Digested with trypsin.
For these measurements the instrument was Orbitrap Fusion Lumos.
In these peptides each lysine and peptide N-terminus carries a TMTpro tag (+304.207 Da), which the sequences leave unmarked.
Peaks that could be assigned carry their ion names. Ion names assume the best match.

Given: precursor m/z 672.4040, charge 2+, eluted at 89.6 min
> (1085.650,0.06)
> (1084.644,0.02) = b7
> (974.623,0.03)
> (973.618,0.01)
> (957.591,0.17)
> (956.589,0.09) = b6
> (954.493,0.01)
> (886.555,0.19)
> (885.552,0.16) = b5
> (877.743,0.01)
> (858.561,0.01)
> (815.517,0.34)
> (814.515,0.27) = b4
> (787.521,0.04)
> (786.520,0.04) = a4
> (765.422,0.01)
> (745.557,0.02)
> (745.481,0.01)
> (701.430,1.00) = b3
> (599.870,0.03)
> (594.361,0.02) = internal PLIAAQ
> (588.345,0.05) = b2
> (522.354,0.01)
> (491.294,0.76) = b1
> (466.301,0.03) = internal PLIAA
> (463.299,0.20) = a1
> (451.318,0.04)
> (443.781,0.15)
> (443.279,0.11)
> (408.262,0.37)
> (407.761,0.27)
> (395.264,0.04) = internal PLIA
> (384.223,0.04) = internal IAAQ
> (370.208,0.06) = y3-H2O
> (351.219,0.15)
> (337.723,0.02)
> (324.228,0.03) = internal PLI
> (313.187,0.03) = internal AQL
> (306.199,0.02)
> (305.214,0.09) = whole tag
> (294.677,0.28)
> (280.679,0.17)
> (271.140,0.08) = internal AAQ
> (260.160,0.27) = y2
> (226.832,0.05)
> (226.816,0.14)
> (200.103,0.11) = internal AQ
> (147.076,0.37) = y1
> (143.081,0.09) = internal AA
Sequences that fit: {"WPLIAAQLQ": 0.99}
Modifications: only the fixed ones
Molecular formula: C58[13C]7H103N13[15N]2O15
Calculated monoisotopic mass: 1342.7934 Da
Mass error: +0.1 ppm
Explained intensity: 58%
Backbone bonds with an ion: 8 of 8
Residues the ladder does not order: none